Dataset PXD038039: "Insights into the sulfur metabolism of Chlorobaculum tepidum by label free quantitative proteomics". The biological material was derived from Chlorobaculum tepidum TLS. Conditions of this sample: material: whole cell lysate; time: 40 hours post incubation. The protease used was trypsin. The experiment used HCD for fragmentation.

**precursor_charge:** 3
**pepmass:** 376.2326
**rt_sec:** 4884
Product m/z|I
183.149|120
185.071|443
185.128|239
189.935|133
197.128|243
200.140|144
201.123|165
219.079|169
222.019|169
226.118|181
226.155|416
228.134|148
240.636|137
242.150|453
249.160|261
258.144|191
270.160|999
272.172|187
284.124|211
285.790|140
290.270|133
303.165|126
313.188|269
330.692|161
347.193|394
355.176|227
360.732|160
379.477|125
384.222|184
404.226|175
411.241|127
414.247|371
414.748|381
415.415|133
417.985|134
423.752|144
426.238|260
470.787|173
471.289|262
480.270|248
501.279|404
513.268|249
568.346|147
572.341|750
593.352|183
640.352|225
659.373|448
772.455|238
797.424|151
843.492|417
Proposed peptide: LGIALSPKAEK
Confidence: very high
Modified residues: none | Share of listed intensity explained: 19% | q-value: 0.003 | Measured neutral mass: 1125.676 Da
Fragment assignments: 258.144 = y2-18, 347.193 = y3, 572.341 = y5, 659.373 = y6, 772.455 = y7, 843.492 = y8